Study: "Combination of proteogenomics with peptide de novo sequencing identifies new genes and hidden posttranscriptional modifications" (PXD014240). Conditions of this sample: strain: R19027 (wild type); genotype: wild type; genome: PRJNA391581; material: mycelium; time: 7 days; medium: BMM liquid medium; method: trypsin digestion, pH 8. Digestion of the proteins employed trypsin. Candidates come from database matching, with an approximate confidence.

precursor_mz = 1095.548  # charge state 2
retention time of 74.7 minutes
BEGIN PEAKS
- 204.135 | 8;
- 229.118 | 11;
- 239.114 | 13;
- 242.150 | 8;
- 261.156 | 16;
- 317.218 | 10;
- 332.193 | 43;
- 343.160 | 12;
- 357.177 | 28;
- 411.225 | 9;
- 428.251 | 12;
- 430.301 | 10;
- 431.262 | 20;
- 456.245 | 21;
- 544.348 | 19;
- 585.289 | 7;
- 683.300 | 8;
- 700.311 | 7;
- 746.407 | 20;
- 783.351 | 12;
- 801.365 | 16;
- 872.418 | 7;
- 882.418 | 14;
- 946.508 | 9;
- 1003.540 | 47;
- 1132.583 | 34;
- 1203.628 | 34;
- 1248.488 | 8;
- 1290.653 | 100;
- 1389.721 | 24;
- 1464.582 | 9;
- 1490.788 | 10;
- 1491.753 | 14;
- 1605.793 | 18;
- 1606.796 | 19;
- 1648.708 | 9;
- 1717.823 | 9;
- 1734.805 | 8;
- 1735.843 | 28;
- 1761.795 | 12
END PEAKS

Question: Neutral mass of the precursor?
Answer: Take the m/z, subtract 1.00728, multiply what remains by 2, and you get 2189.081 Da.

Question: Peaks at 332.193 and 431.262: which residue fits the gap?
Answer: The gap equals 99.069 and corresponds to valine (V), which has a residue mass of 99.068.

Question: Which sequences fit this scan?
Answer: GALDVEDTVSAEGSLSDLVANK
Posterior probability: 99%

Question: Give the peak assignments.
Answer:
mz,ion
261.156,y2+
332.193,y3+
431.262,y4+
544.348,y5+
746.407,y7+
946.508,y9+
1003.540,y10+
1132.583,y11+
1203.628,y12+
1290.653,y13+
1389.721,y14+
1605.793,y16+
242.150,b3+
357.177,b4+
456.245,b5+
585.289,b6+
700.311,b7+
801.365,b8+
1717.823,y17-NH3+
783.351,b8-H2O+
882.418,b9-H2O+
428.251,a5+
229.118,internal LD
1606.796,y16+ isotope
Further peaks fit a co-eluting peptide: HTIESDSADYESELAIIIGK/2 at m/z 1096.04, with y2+ 204.135, b2+ 239.114, y3+ 317.218, y4+ 430.301, b6+ 683.300, b13+ 1464.582